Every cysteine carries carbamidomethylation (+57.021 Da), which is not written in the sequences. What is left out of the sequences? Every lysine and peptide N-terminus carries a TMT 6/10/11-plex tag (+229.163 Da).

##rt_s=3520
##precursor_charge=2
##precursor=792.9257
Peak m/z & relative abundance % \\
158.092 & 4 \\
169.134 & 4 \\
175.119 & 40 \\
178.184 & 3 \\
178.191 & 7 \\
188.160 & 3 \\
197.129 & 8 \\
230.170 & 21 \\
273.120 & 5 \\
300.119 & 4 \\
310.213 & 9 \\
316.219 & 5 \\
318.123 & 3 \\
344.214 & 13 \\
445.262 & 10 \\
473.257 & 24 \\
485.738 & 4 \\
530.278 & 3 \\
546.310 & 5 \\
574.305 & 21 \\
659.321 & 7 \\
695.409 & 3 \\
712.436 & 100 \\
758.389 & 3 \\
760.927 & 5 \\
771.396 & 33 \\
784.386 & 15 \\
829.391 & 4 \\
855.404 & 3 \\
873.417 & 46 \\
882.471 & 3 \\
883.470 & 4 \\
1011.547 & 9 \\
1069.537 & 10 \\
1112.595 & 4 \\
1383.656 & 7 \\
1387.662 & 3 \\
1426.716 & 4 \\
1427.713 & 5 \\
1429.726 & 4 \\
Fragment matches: 712.436 = y6 | 873.417 = b6 | 175.119 = y1 | 473.257 = b2 | 230.170 = cleaved tag | 574.305 = b3 | 344.214 = b1 | 1069.537 = b8 | 445.262 = a2 | 1011.547 = y9 | 310.213 = PVI internal | 197.129 = PV internal | 546.310 = a3 | 273.120 = y2-NH3 | 316.219 = a1 | 158.092 = y1-NH3 | 300.119 = PSD internal | 169.134 = PV-CO internal | 1112.595 = y10 | 855.404 = b6-H2O | 695.409 = y6-NH3 | 758.389 = b5
Suggested sequence: NETPSDPVIIDR
Reliability: almost certain
Monoisotopic mass: 1583.8358 Da
Precursor neutral mass: 1583.837 Da
Residues the ladder does not order: P4-S5, P7-V8, I9-D11

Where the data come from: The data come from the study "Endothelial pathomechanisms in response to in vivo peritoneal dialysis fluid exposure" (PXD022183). The sample derives from Homo sapiens. Protease used: trypsin. Tandem mass spectra were obtained on Q Exactive by means of HCD fragmentation.